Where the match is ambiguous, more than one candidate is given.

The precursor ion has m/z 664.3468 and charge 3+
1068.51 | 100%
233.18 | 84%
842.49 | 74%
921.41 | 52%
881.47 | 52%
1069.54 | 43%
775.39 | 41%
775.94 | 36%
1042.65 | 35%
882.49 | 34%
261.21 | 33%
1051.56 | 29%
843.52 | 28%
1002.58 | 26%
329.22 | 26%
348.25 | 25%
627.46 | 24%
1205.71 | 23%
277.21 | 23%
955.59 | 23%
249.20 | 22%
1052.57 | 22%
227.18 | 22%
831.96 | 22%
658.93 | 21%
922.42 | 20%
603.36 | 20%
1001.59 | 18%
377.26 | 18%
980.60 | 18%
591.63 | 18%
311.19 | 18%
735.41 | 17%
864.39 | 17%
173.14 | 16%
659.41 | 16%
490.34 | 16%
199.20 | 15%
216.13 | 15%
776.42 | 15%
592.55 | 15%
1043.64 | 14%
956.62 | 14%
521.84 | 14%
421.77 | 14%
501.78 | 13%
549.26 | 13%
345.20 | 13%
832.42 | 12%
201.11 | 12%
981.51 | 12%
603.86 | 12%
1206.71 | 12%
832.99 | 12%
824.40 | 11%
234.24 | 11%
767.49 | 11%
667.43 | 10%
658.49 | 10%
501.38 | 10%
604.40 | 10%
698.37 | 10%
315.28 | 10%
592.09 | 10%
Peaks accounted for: 377.26 -> y3 +TTR; 490.34 -> y4 +I; 627.46 -> y5 +H; 698.37 -> y6 +A; 842.49 -> y8 +GS; 421.77 -> y8²⁺; 955.59 -> y9 +I; 1042.65 -> y10 +S; 521.84 -> y10²⁺; 1205.71 -> y11 +Y; 603.36 -> y11²⁺; 667.43 -> y12²⁺ +Q; 775.39 -> y14²⁺ +SE; 831.96 -> y15²⁺ +L; 201.11 -> b2 +LS; 329.22 -> b3 +Q; 767.49 -> y7-H2O; 311.19 -> b3-H2O; 173.14 -> a2; 501.38 -> a5; 843.52 -> y8+i; 956.62 -> y9+i; 1043.64 -> y10+i
Candidate: LSQLSEQYSIGSAHITTR (confidence 99%)
Molecular formula: C85H139N25O30; Theoretical neutral mass: 1990.0120 Da; Bonds covered: 12 of 17; Protein match: Sulfite reductase (Ferredoxin) (Nmar_0679, A9A486); Position in protein: 84-101

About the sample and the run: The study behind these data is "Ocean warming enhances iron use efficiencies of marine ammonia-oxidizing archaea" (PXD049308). Source organism: Nitrosopumilus maritimus SCM1. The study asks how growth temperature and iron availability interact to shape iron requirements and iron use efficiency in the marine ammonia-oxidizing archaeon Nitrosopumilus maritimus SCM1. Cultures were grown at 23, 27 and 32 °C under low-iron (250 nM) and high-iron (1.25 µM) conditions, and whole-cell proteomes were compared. Mid-exponential cells; proteins extracted by modified bead-beating method, trypsin digested; LC-MS/MS on Dionex nanoLC coupled to Thermo Orbitrap Fusion. Conditions of this sample: strain: SCM1; material: whole cells; medium: trace metal clean medium with 1 mM ammonia. Protease used: trypsin. Analysis was carried out on Orbitrap Fusion. Low-resolution MS/MS; allow 0.5 m/z on fragment masses.